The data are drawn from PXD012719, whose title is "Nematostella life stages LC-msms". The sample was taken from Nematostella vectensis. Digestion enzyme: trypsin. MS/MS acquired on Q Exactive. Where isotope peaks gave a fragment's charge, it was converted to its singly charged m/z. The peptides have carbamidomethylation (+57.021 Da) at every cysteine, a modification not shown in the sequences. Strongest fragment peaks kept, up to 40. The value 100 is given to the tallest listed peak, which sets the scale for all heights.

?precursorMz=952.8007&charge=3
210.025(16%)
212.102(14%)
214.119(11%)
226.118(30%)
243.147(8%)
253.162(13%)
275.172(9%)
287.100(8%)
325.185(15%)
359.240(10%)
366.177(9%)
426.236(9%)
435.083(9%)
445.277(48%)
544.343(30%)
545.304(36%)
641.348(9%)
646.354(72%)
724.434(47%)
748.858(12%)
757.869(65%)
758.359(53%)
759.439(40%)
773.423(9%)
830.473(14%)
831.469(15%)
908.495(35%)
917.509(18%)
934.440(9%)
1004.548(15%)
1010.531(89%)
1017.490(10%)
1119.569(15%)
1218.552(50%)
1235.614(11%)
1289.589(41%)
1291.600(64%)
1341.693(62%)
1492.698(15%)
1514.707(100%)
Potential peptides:
1. GGVANNKPAVVNGDASNGDDSSALTGEIAR (0.90)
Modifications: none
Calculated monoisotopic mass: 2855.3646 Da
Mass error: +5.5 ppm
Matched intensity: 32%
Cleavages seen: 13 of 29
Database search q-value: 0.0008
Taxon: Nematostella vectensis
Assignments: 359.240 is y_3, 545.304 is y_5, 646.354 is y_6, 759.439 is y_7, 830.473 is y_8, 917.509 is y_9, 1004.548 is y_10, 1119.569 is y_11, 1291.600 is y_13, 1492.698 is y_15, 214.119 is b_3, 641.348 is b_7, 908.495 is b_10, 287.100 is internal-NGD